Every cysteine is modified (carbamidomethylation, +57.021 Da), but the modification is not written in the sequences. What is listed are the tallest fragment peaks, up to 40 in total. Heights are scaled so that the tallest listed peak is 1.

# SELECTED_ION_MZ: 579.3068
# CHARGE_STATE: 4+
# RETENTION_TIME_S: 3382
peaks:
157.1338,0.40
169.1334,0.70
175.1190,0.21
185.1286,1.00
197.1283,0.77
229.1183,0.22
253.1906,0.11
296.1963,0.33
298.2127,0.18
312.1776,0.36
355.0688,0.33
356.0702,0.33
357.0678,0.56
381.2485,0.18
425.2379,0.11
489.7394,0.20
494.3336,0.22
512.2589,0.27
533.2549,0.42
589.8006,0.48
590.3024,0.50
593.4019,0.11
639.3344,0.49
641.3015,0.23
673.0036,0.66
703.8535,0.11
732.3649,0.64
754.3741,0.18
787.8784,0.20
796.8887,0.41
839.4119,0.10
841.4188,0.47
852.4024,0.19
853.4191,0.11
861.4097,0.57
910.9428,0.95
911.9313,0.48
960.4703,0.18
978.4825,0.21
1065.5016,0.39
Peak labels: [(185.1286, "b2+"), (910.9428, "y16++"), (197.1283, "internal PV"), (169.1334, "internal PV-CO"), (673.0036, "y18+++"), (732.3649, "y13++"), (861.4097, "y15++"), (590.3024, "y10++ iso1"), (639.3344, "y11++"), (589.8006, "y10++"), (841.4188, "y7+"), (533.2549, "y9++"), (796.8887, "y14++"), (157.1338, "a2+"), (1065.5016, "y9+"), (312.1776, "y2+"), (296.1963, "internal PVV"), (512.2589, "y4+"), (641.3015, "y5+"), (494.3336, "b5+"), (229.1183, "internal VE"), (175.1190, "y1+"), (978.4825, "y8+"), (489.7394, "y8++"), (787.8784, "y14-H2O++"), (852.4024, "y15-H2O++"), (960.4703, "y17++"), (381.2485, "internal ALPV"), (298.2127, "b3+"), (593.4019, "b6+"), (425.2379, "internal PVVE"), (703.8535, "y12++")]
Candidate sequences:
* LALPVVEEGEVLSHSLEAEHR	secure, 99%
Mods: none | Chemical formula: C101H164N28O34 | Precursor error: +0.7 ppm | Organism: Homo sapiens | Neutral mass: 2313.198 Da

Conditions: This one is from Homo sapiens. MS/MS fragmentation: HCD.